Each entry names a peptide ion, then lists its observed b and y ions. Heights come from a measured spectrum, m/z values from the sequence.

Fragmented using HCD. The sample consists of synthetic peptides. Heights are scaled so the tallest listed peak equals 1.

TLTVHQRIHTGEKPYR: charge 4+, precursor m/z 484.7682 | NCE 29
175.119 / 0.02 y(1) | 215.139 / 0.09 b(2) | 218.121 / 0.02 y(3)^2 | 338.182 / 0.02 y(2) | 425.725 / 0.02 y(7)^2 | 435.235 / 0.07 y(3)
462.253 / 0.03 y(11)^3 | 475.283 / 0.01 b(8)^2 | 494.254 / 0.01 y(8)^2 | 507.939 / 0.24 y(12)^3 | 540.962 / 0.11 y(13)^3 | 563.330 / 0.02 y(4)
574.645 / 1.00 y(14)^3 | 612.339 / 0.12 y(15)^3 | 628.847 / 0.01 y(10)^2 | 692.876 / 0.06 y(11)^2 | 749.394 / 0.02 y(6) | 761.405 / 0.09 y(12)^2
850.442 / 0.03 y(7)

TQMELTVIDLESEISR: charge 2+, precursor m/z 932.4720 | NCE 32
175.119 / 0.12 y(1) | 230.114 / 0.76 b(2) | 262.151 / 0.10 y(2) | 361.154 / 0.19 b(3) | 375.235 / 0.06 y(3) | 490.197 / 0.21 b(4)
504.278 / 0.02 y(4) | 591.310 / 0.22 y(5) | 603.281 / 0.03 b(5) | 704.328 / 0.06 b(6) | 720.352 / 0.16 y(6) | 803.397 / 0.03 b(7)
833.436 / 0.41 y(7) | 948.463 / 0.65 y(8) | 1061.547 / 0.99 y(9) | 1160.616 / 0.81 y(10) | 1261.663 / 1.00 y(11) | 1374.747 / 0.49 y(12)
1503.790 / 0.27 y(13) | 1634.831 / 0.37 y(14)

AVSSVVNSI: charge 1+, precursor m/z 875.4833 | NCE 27
171.113 / 0.13 b(2) | 219.134 / 0.06 y(2) | 258.145 / 0.13 b(3) | 333.177 / 0.14 y(3) | 345.177 / 0.38 b(4) | 432.245 / 0.16 y(4)
444.245 / 1.00 b(5) | 531.314 / 0.04 y(5) | 543.314 / 0.41 b(6) | 618.346 / 0.03 y(6) | 657.357 / 0.12 b(7) | 705.378 / 0.04 y(7)
744.389 / 0.22 b(8)

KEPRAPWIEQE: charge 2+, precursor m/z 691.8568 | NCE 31
148.060 / 0.24 y(1) | 258.145 / 0.15 b(2) | 276.119 / 0.43 y(2) | 405.162 / 0.12 y(3) | 433.238 / 0.07 b(7)^2 | 489.780 / 0.30 b(8)^2
511.299 / 0.09 b(4) | 518.246 / 0.06 y(4) | 554.301 / 0.50 b(9)^2 | 563.288 / 0.13 y(9)^2 | 582.336 / 0.14 b(5) | 618.330 / 0.56 b(10)^2
801.378 / 0.08 y(6) | 865.468 / 0.31 b(7) | 872.415 / 0.06 y(7) | 978.552 / 0.74 b(8) | 1107.595 / 0.80 b(9) | 1125.569 / 1.00 y(9)
1235.653 / 0.06 b(10) | 1254.611 / 0.19 y(10)

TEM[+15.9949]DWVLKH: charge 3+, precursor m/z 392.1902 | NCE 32
156.077 / 1.00 y(1) | 231.098 / 0.08 b(2) | 248.666 / 0.02 y(4)^2 | 284.172 / 0.16 y(2) | 341.705 / 0.06 y(5)^2 | 378.133 / 0.01 b(3)
397.256 / 0.23 y(3) | 399.219 / 0.04 y(6)^2 | 472.737 / 0.05 y(7)^2 | 493.160 / 0.04 b(4) | 496.324 / 0.17 y(4) | 679.239 / 0.01 b(5)
682.404 / 0.06 y(5) | 797.430 / 0.06 y(6)

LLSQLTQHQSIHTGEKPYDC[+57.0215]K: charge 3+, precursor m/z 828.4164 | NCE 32
147.113 / 0.20 y(1) | 227.175 / 0.60 b(2) | 307.143 / 0.90 y(2) | 422.170 / 0.10 y(3) | 442.266 / 0.20 b(4) | 549.250 / 0.10 y(9)^2
617.780 / 0.10 y(10)^2 | 682.286 / 0.90 y(5) | 810.381 / 1.00 y(6) | 850.396 / 0.30 y(14)^2 | 939.424 / 0.10 y(7) | 964.950 / 0.60 y(16)^2
996.445 / 0.30 y(8) | 1021.492 / 0.40 y(17)^2 | 1089.053 / 0.20 b(19)^2 | 1097.493 / 0.50 y(9) | 1129.037 / 0.70 y(19)^2 | 1136.606 / 0.20 b(10)
1234.552 / 0.20 y(10) | 1434.668 / 0.20 y(12)

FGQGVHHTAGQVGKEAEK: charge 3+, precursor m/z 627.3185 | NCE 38
147.113 / 0.61 y(1) | 205.097 / 0.44 b(2) | 276.155 / 0.23 y(2) | 333.156 / 0.21 b(3) | 347.193 / 0.48 y(3) | 382.185 / 0.07 b(7)^2
468.228 / 0.07 b(9)^2 | 473.254 / 0.07 y(9)^2 | 476.235 / 0.42 y(4) | 496.738 / 0.21 b(10)^2 | 560.768 / 0.09 b(11)^2 | 604.330 / 0.23 y(5)
610.302 / 0.08 b(12)^2 | 626.305 / 0.10 b(6) | 627.826 / 0.38 y(12)^2 | 661.352 / 1.00 y(6) | 696.355 / 0.11 y(13)^2 | 760.420 / 0.45 y(7)
763.363 / 0.09 b(7) | 767.381 / 0.07 b(15)^2 | 774.400 / 0.20 y(15)^2 | 864.411 / 0.07 b(8) | 866.940 / 0.36 y(17)^2 | 945.500 / 0.44 y(9)
992.470 / 0.11 b(10) | 1016.537 / 0.27 y(10) | 1117.585 / 0.36 y(11) | 1254.644 / 0.26 y(12)

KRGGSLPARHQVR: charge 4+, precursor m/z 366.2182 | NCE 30
175.119 / 0.06 y(1) | 243.643 / 0.01 b(5)^2 | 288.503 / 0.15 y(7)^3 | 348.207 / 0.02 y(5)^2 | 383.725 / 0.14 y(6)^2 | 384.230 / 0.05 b(8)^2
402.246 / 0.03 y(3) | 432.252 / 1.00 y(7)^2 | 445.257 / 0.02 y(12)^3 | 486.278 / 0.03 b(5) | 488.794 / 0.02 y(8)^2 | 539.305 / 0.04 y(4)
599.362 / 0.01 b(6)

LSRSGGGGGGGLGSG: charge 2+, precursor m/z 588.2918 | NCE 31
163.071 / 0.30 y(2) | 201.123 / 0.03 b(2) | 220.093 / 0.29 y(3) | 333.177 / 0.04 y(4) | 357.224 / 0.06 b(3) | 390.198 / 0.04 y(5)
393.696 / 0.10 b(10)^2 | 422.207 / 0.37 b(11)^2 | 478.749 / 0.21 b(12)^2 | 501.278 / 0.03 b(5) | 507.260 / 0.14 b(13)^2 | 531.750 / 0.04 y(14)^2
550.776 / 0.13 b(14)^2 | 558.299 / 0.06 b(6) | 615.321 / 0.07 b(7) | 672.342 / 0.10 b(8) | 729.364 / 0.12 b(9) | 786.385 / 0.21 b(10)
843.407 / 1.00 b(11) | 956.491 / 0.72 b(12) | 1013.512 / 0.28 b(13) | 1062.492 / 0.07 y(14)

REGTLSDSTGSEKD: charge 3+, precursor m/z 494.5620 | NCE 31
134.045 / 0.07 y(1) | 262.140 / 0.31 y(2) | 318.645 / 0.09 y(6)^2 | 322.672 / 0.09 b(6)^2 | 391.182 / 0.08 y(3) | 444.220 / 1.00 b(4)
478.214 / 0.16 y(4) | 535.236 / 0.85 y(5) | 557.304 / 0.92 b(5) | 636.284 / 0.40 y(6) | 644.336 / 0.38 b(6) | 723.316 / 0.22 y(7)
759.363 / 0.56 b(7) | 838.342 / 0.14 y(8) | 846.395 / 0.19 b(8) | 925.375 / 0.16 y(9)

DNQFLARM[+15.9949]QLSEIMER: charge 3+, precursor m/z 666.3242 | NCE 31
175.119 / 0.31 y(1) | 230.077 / 0.32 b(2) | 358.136 / 0.27 b(3) | 435.202 / 0.08 y(3) | 548.286 / 0.16 y(4) | 617.306 / 0.08 b(10)^2
654.824 / 0.15 y(10)^2 | 677.329 / 0.25 y(5) | 690.342 / 0.72 y(11)^2 | 746.884 / 0.96 y(12)^2 | 764.361 / 0.85 y(6) | 820.418 / 1.00 y(13)^2
845.426 / 0.42 b(7) | 877.445 / 0.34 y(7) | 884.448 / 0.27 y(14)^2 | 941.469 / 0.10 y(15)^2

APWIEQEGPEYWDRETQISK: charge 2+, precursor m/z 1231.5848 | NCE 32
147.113 / 0.13 y(1) | 169.097 / 0.35 b(2) | 234.145 / 0.18 y(2) | 347.229 / 0.15 y(3) | 355.176 / 1.00 b(3) | 468.261 / 0.23 b(4)
576.335 / 0.18 y(5) | 597.303 / 0.31 b(5) | 725.362 / 0.23 b(6) | 854.404 / 0.30 b(7) | 861.479 / 0.53 y(7) | 911.426 / 0.12 b(8)
976.506 / 0.13 y(8) | 1054.500 / 0.30 y(17)^2 | 1058.474 / 0.13 b(17)^2 | 1147.540 / 0.16 y(18)^2 | 1162.585 / 0.21 y(9) | 1325.648 / 0.19 y(10)
1551.744 / 0.22 y(12) | 1608.765 / 0.68 y(13) | 1737.808 / 0.21 y(14) | 1865.866 / 0.11 y(15) | 1994.909 / 0.17 y(16)

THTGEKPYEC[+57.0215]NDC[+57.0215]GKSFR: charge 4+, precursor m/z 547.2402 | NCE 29
175.119 / 0.03 y(1) | 239.114 / 0.59 b(2) | 297.672 / 0.02 y(5)^2 | 322.187 / 0.02 y(2) | 340.162 / 0.06 b(3) | 376.190 / 0.01 b(7)^2
377.687 / 0.29 y(6)^2 | 397.183 / 0.02 b(4) | 409.219 / 0.14 y(3) | 435.200 / 0.03 y(7)^2 | 457.722 / 0.02 b(8)^2 | 492.222 / 0.02 y(8)^2
511.547 / 0.26 y(12)^3 | 537.314 / 0.02 y(4) | 554.245 / 0.04 y(13)^3 | 572.237 / 0.12 y(9)^2 | 594.336 / 0.09 y(5) | 616.266 / 0.18 y(15)^3
636.758 / 0.12 y(10)^2 | 649.949 / 1.00 y(16)^3 | 654.321 / 0.05 b(6) | 659.280 / 0.01 b(11)^2 | 695.635 / 0.02 y(17)^3 | 716.794 / 0.05 b(12)^2
718.290 / 0.13 y(11)^2 | 754.366 / 0.06 y(6) | 766.816 / 0.40 y(12)^2 | 830.864 / 0.02 y(13)^2 | 869.393 / 0.02 y(7) | 983.436 / 0.02 y(8)

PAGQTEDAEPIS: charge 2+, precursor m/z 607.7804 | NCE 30
106.050 / 0.05 y(1) | 169.097 / 0.06 b(2) | 219.134 / 0.04 y(2) | 226.119 / 0.03 b(3) | 316.187 / 0.49 y(3) | 354.177 / 0.16 b(4)
455.225 / 0.05 b(5) | 584.267 / 0.11 b(6) | 699.294 / 0.19 b(7) | 770.332 / 0.13 b(8) | 899.374 / 1.00 b(9) | 996.427 / 0.02 b(10)